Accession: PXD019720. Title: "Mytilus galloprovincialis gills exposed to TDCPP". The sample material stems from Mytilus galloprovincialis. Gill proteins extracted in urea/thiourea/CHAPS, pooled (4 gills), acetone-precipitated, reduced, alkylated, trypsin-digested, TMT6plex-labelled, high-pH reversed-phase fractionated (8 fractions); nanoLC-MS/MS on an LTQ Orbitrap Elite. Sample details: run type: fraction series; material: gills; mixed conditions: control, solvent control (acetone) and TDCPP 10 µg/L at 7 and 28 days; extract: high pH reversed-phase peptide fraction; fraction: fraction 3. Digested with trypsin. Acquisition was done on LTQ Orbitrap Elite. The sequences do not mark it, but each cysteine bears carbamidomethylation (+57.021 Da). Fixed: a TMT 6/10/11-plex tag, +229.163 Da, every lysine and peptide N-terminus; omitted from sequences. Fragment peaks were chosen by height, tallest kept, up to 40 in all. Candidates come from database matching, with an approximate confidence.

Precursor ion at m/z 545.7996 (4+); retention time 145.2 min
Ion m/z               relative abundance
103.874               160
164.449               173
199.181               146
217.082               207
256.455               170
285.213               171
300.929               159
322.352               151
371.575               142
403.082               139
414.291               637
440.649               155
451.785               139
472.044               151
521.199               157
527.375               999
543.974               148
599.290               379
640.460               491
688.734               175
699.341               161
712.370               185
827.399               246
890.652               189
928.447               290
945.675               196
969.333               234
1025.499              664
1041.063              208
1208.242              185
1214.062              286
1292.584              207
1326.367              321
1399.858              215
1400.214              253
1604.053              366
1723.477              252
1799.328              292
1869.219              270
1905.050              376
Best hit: IAIIITDGEPTDIDATHR
P(correct): 0.90
Next best: none
Modified residues: only the fixed ones
Formula: C92[13C]4H159N24[15N]O32
Precursor error: +0.2 ppm
Share of listed intensity explained: 37%
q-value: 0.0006
Precursor neutral mass: 2179.169 Da
Order not shown by the fragments: I1-A2, I5-E9, D14-R18
Peak annotations:
b3: 527.375
y9: 1025.499
b2: 414.291
b4: 640.460
y5: 599.290
y8: 928.447
y7: 827.399
y6: 712.370